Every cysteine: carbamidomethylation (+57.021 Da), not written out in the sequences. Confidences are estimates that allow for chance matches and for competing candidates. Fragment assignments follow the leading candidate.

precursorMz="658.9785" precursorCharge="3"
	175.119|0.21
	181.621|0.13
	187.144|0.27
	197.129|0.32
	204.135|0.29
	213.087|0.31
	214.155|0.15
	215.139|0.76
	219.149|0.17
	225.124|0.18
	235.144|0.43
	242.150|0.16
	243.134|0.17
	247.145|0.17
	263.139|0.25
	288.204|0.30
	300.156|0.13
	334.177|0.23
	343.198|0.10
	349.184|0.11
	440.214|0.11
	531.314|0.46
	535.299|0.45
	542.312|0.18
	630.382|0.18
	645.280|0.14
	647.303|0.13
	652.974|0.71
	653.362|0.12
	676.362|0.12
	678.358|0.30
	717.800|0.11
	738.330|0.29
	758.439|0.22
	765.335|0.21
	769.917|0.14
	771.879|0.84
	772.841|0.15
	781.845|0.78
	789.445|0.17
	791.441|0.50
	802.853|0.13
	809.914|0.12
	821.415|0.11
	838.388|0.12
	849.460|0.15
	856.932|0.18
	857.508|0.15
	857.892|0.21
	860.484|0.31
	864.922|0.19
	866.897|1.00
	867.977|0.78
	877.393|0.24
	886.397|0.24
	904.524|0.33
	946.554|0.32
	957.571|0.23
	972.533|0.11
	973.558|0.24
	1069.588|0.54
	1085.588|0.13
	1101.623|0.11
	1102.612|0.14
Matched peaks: none
Match: no peptide assigned
Neutral mass: 1973.914 Da

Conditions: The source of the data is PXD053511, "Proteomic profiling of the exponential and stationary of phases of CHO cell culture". Sample source (organism): Cricetulus griseus. Conditions of this sample: strain: CHO-K1GS (non-antibody producing); material: cell pellet; medium: CD FortiCHO with 4 mM L-glutamine; treatment: cycloheximide before harvest; dose: 100 µg/ml for 5 min; time: 96 h (exponential phase). Digest: trypsin. Recorded with HCD fragmentation (instrument: Orbitrap Eclipse).